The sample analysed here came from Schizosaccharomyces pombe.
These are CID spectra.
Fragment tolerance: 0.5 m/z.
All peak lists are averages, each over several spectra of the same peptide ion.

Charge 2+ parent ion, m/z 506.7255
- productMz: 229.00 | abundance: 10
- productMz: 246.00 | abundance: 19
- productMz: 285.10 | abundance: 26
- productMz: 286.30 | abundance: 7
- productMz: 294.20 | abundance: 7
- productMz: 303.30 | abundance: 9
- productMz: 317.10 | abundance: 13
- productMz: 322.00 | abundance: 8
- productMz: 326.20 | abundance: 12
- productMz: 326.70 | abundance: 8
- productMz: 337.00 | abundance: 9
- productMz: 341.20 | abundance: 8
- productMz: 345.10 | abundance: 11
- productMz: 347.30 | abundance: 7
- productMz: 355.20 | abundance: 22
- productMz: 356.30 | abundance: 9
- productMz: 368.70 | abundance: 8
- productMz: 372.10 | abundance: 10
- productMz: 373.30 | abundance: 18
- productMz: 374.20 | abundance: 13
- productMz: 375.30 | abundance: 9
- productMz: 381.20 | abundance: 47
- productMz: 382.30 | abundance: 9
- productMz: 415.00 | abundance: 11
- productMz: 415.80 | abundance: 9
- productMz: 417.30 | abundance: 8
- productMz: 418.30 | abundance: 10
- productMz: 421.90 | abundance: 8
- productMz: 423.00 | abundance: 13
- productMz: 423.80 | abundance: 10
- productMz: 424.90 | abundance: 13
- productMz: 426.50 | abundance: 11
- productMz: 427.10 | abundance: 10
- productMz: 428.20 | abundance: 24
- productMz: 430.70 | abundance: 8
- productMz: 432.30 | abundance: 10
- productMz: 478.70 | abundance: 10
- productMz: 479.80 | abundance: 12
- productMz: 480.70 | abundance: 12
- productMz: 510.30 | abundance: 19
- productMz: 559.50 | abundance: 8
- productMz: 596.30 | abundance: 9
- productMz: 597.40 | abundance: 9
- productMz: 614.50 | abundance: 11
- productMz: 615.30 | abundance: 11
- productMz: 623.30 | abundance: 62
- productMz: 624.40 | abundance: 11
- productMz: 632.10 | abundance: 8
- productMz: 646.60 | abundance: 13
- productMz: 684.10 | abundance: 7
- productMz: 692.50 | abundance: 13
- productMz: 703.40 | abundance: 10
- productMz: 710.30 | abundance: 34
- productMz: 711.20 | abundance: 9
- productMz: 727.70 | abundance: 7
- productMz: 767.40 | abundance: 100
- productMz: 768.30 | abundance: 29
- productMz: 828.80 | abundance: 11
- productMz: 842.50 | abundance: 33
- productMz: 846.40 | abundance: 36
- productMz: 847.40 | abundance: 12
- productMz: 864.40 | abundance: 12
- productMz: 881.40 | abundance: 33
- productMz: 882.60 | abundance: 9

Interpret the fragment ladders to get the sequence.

The precursor sits at m/z 506.7255 with charge 2+, so the neutral mass is 1011.436 Da.

We read the y series from the C-terminus, starting from water plus a proton (19.018):
y2 294.20: +275.18 = maybe F + K/Q, or K/Q + M(+15.99); order not shown
y3 381.20: +87.00 = S
y4 510.30: +129.10 = E
y5 623.30: +113.00 = L/I
y6 710.30: +87.00 = S
y7 767.40: +57.10 = G
y8 881.40: +114.00 = N
From the last y ion to the whole peptide (MH+): 131.04 = M

Reading, N- to C-terminus: MNGSLES[275.18 Da] (unresolved stretches are given as masses). Leu and Ile weigh the same, so both are written L.

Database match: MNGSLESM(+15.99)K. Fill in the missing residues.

Gap 275.18 -> M(+15.99)K (275.130)
Calculated mass 1011.437 Da; observed 1011.436 Da.

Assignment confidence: very strong, 99%
Peaks accounted for:
- b2-NH3, 229.00
- b2, 246.00
- b3-H2O, 285.10
- y2, 294.20
- b4-H2O, 372.10
- y3, 381.20
- y3 isotope, 382.30
- y4, 510.30
- y5, 623.30
- y5 isotope, 624.40
- y6, 710.30
- y6 isotope, 711.20
- y7, 767.40
- y7 isotope, 768.30
- y8-NH3, 864.40
- y8, 881.40
- y8 isotope, 882.60